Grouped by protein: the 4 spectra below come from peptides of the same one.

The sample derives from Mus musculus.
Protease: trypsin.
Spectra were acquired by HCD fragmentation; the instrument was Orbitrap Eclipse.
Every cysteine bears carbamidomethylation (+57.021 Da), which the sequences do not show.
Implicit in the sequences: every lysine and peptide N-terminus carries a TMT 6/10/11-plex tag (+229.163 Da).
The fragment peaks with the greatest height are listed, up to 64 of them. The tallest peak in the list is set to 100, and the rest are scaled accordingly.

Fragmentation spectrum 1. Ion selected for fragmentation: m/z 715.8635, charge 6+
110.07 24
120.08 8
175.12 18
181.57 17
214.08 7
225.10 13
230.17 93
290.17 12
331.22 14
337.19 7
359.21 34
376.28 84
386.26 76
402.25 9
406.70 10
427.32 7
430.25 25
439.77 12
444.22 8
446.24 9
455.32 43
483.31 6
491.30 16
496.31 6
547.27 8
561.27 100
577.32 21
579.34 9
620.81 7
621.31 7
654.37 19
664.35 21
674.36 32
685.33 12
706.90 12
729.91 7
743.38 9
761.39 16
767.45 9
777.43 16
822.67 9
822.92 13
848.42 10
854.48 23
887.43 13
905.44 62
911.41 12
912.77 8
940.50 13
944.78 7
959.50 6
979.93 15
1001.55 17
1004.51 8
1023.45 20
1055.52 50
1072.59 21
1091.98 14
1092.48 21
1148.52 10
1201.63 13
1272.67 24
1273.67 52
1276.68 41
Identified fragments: y1 +R (175.12) | y2 +R (331.22) | y4 +FT (579.34) | y4^2 (290.17) | y10^2 (547.27) | y11^2 +F (620.81) | y12^2 +E (685.33) | y16^2 (911.41) | y17^2 +H (979.93) | y18^2 +S (1023.45) | y19^2 +H (1091.98) | y20^2 +L (1148.52) | y26^3 (944.78) | b2 +SE (446.24) | b3 +D (561.27) | b4 +L (674.36) | b5 +S (761.39) | b6 +S (848.42) | b7 +G (905.44) | b8 +V (1004.51) | b10^2 +PK (729.91) | b5-H2O (743.38) | b7-H2O (887.43) | internal PPAA (337.19) | immonium H (110.07) | immonium F (120.08) | intact tag (230.17) | y11^2 M+1 (621.31) | y19^2 M+1 (1092.48)
Peptide matches:
#1 SEDLSSGVPKPPAASILHSHSYSDEFGPSGTDFTRR (confidence 99%)

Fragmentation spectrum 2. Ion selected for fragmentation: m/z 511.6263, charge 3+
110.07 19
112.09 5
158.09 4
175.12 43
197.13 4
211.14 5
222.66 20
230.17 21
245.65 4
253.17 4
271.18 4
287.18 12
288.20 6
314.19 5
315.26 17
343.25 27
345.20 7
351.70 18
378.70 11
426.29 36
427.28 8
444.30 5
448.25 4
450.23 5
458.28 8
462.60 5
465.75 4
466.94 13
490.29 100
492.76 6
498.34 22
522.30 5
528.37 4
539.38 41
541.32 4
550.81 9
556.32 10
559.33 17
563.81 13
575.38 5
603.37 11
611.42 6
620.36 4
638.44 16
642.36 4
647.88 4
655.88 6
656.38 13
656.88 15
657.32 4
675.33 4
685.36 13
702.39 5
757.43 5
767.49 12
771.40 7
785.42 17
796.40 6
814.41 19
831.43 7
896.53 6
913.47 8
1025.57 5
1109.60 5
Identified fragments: y1 +R (175.12) | y3 +LR (444.30) | y3^2 (222.66) | y4^2 +E (287.18) | y5 +E (702.39) | y5^2 (351.70) | y6 +E (831.43) | y7^2 +V (465.75) | y8^2 +L (522.30) | b1 +L (343.25) | b2 +M[Oxidation] (490.29) | b3 +L (603.37) | y1-NH3 (158.09) | y2-NH3 (314.19) | y3-H2O (426.29) | y3-NH3 (427.28) | y4-NH3 (556.32) | y5-NH3 (685.36) | y6-NH3 (814.41) | y7-NH3 (913.47) | y8-H2O (1025.57) | b3-CH4SO (539.38) | b4-CH4SO (638.44) | b5-CH4SO (767.49) | b6-CH4SO (896.53) | a1 (315.26) | a3 (575.38) | immonium R-NH3 (112.09) | intact tag (230.17)
Peptide matches:
#1 LM[Oxidation]LVEEELRR (confidence 99%)

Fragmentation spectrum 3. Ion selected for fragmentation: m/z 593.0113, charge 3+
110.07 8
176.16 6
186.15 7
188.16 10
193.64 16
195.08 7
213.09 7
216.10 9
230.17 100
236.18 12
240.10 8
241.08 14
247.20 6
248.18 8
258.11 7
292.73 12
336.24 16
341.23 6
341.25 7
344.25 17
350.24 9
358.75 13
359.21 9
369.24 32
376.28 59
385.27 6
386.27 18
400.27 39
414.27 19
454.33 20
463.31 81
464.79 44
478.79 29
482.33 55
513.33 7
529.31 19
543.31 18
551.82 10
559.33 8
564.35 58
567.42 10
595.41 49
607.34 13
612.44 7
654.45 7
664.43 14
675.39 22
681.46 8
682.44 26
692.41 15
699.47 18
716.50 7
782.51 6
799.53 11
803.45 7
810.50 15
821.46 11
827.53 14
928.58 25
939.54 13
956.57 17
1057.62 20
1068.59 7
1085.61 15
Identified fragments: y1 +K (376.28) | y2 +S (463.31) | y3 +T (564.35) | y4 +Q (692.41) | y5 +E (821.46) | b1 +R (386.27) | b1^2 (193.64) | b3 +LL (612.44) | b4 +S (699.47) | b4^2 (350.24) | b5 +Q (827.53) | b5^2 (414.27) | b6 +E (956.57) | b6^2 (478.79) | b7 +E (1085.61) | b7^2 (543.31) | b8^2 +Q (607.34) | y4-NH3 (675.39) | y5-H2O (803.45) | b2-NH3 (482.33) | b3-NH3 (595.41) | b4-H2O (681.46) | b4-NH3 (682.44) | b4-H2O^2 (341.23) | b5-NH3 (810.50) | b6-NH3 (939.54) | b7-NH3 (1068.59) | a5 (799.53) | a6 (928.58) | a7 (1057.62) | internal SQ (216.10) | internal QE-H2O (240.10) | internal QE (258.11) | intact tag (230.17)
Peptide matches:
#1 RLLSQEEQTSK (confidence 99%)

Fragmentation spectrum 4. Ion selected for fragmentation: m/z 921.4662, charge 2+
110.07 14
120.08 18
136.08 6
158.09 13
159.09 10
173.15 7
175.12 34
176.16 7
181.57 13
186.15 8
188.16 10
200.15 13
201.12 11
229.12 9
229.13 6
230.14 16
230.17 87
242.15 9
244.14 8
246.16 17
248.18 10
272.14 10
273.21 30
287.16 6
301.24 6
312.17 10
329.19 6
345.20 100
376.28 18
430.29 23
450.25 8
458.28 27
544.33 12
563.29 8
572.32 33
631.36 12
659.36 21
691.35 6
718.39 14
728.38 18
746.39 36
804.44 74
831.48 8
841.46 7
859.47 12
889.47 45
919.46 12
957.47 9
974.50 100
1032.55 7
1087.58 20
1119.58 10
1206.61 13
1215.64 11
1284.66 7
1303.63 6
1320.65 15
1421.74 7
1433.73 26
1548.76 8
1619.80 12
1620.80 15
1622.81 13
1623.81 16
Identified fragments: y1 +R (175.12) | y2 +A (246.16) | b1 +D (345.20) | b2 +L (458.28) | b3 +N (572.32) | b4 +S (659.36) | b5 +S (746.39) | b6 +I (859.47) | b7 +D (974.50) | b8 +L (1087.58) | b9 +Q (1215.64) | y1-NH3 (158.09) | y2-NH3 (229.13) | y3-CH4SO (329.19) | y5-CH4SO (563.29) | y6-CH4SO (691.35) | y7-CH4SO (804.44) | y8-CH4SO (919.46) | y9-CH4SO (1032.55) | y10-CH4SO (1119.58) | y11-CH4SO (1206.61) | y12-CH4SO (1320.65) | y13-CH4SO (1433.73) | b5-H2O (728.38) | b6-H2O (841.46) | b7-NH3 (957.47) | b10-H2O (1284.66) | a2 (430.29) | a3 (544.33) | a4 (631.36) | a5 (718.39) | a6 (831.48) | precursor-CH4SO^2 (889.47) | internal SI (201.12) | internal ID (229.12) | internal LQ (242.15) | immonium F (120.08) | intact tag (230.17)
Peptide matches:
#1 DLNSSIDLQSFM[Oxidation]AR (confidence 99%)

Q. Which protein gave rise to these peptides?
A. Ras/Rap GTPase-activating protein SynGAP (Syngap1, F6SEU4).

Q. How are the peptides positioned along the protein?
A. DLNSSIDLQSFMAR (762-775), SEDLSSGVPKPPAASILHSHSYSDEFGPSGTDFTRR (985-1020), RLLSQEEQTSK (1219-1229), LMLVEEELRR (1263-1272).

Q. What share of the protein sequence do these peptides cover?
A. Together they cover 71 out of 1340 residues (5%).